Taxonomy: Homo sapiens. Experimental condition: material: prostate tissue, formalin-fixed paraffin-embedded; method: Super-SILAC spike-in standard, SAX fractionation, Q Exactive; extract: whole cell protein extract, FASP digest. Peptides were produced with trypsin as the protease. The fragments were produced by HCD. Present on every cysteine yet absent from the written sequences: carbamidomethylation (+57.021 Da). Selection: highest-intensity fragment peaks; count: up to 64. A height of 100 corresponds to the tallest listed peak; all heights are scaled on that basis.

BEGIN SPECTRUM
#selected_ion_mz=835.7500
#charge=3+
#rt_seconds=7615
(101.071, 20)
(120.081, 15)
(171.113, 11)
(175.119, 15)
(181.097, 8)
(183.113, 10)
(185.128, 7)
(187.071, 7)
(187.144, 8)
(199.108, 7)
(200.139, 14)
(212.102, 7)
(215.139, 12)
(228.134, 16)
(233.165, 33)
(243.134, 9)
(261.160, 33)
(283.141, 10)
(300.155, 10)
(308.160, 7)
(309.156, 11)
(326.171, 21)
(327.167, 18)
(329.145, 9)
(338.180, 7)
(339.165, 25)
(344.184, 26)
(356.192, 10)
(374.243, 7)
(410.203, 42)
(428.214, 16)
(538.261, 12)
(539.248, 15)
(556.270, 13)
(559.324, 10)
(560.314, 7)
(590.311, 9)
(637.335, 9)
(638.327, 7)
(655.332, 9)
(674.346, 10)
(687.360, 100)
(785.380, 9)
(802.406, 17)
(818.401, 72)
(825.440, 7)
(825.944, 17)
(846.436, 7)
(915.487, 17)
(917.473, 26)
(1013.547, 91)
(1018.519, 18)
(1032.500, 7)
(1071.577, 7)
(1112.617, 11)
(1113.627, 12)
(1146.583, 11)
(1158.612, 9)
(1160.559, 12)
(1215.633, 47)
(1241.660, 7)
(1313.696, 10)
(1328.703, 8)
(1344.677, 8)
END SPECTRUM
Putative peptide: FIIGESQAGEQPTQTVMPGQVMR via the M+1 peak
Conf.: highly likely
Other contenders: none
Modified residues: none
Formula: C107H174N30O35S2
Labelled peaks:
175.119,y1 +R
590.311,y5
687.360,y6 +P
344.184,y6^2
818.401,y7 +M
917.473,y8 +V
1018.519,y9 +T
1146.583,y10 +Q
1344.677,y12 +PT
261.160,b2 +FI
374.243,b3 +I
846.436,b8
1032.500,b10 +GE
1160.559,b11 +Q
233.165,a2
283.141,PGQ internal
300.155,IGE internal
309.156,QPT-18 internal
327.167,QPT internal
428.214,PTQT internal
101.071,Imm-Q
120.081,Imm-F